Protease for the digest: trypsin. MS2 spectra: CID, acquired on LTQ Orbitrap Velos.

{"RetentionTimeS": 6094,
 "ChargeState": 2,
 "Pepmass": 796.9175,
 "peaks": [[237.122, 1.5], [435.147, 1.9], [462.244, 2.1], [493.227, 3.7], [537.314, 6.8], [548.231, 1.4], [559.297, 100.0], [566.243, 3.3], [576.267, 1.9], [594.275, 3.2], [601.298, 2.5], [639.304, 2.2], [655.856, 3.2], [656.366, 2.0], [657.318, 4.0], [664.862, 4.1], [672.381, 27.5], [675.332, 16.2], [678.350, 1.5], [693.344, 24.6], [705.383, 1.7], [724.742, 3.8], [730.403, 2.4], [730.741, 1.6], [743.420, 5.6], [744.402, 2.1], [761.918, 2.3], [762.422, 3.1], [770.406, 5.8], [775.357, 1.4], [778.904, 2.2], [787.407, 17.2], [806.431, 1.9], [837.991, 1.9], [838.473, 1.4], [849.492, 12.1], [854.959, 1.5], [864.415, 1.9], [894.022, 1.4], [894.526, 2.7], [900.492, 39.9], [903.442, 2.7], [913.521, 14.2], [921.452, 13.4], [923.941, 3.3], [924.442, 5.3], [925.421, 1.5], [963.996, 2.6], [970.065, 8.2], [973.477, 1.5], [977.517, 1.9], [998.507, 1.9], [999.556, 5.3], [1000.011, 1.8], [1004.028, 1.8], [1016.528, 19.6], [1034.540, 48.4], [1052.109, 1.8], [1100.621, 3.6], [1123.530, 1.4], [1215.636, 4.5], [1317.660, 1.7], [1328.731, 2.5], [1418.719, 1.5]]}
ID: TYLDTVLDLPWTR
Match probability: 0.99
Modifications: none
Precursor error: -2.6 ppm
Bonds covered: 11 of 12
Neutral mass: 1591.820 Da
Explained peaks:
m/z 237.122: a2
m/z 462.244: y3
m/z 493.227: b4
m/z 559.297: y4
m/z 576.267: b5-H2O
m/z 594.275: b5
m/z 655.856: y11-H2O++
m/z 664.862: y11++
m/z 672.381: y5
m/z 675.332: b6-H2O
m/z 693.344: b6
m/z 787.407: y6
m/z 806.431: b7
m/z 900.492: y7
m/z 903.442: b8-H2O
m/z 921.452: b8
m/z 999.556: y8
m/z 1016.528: b9-H2O
m/z 1034.540: b9
m/z 1215.636: y10
m/z 1317.660: b11
m/z 1328.731: y11
m/z 1418.719: b12